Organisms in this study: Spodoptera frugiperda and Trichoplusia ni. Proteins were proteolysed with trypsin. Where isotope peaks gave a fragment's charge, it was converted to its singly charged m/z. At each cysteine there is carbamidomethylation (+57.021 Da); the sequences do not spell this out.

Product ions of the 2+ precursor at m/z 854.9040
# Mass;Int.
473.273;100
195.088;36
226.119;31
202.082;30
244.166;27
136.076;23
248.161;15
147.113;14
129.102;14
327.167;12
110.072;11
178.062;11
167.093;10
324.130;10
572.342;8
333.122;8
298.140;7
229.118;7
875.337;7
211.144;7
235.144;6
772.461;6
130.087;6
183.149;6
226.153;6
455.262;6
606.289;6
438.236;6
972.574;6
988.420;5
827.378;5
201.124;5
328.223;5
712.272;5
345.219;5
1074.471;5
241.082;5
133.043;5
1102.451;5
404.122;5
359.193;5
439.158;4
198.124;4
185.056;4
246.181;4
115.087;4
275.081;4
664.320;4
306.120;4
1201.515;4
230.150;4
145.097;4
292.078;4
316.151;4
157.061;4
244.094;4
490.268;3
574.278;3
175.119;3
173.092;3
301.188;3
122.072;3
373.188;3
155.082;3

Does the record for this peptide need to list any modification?
Modifications to report: none.

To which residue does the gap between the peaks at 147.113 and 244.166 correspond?
Gap of 97.053 observed, consistent with residue mass 97.053 for proline (P).

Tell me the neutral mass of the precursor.
1707.793 Da, which is the difference m/z − 1.00728 multiplied by 2.

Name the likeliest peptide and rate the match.
1. GHEDCLYLNVYTPK | almost certain

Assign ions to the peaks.
110.072 is Imm-H, 129.102 is y1-H2O, 130.087 is y1-NH3, 133.043 is Imm-C(cam), 136.076 is Imm-Y, 147.113 is y1, 167.093 is a2, 195.088 is b2, 226.153 is y2-H2O, 244.166 is y2, 306.120 is b3-H2O, 324.130 is b3, 439.158 is b4, 490.268 is y4-H2O, 712.272 is b6, 875.337 is b7, 988.420 is b8

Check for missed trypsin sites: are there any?
The peptide contains none.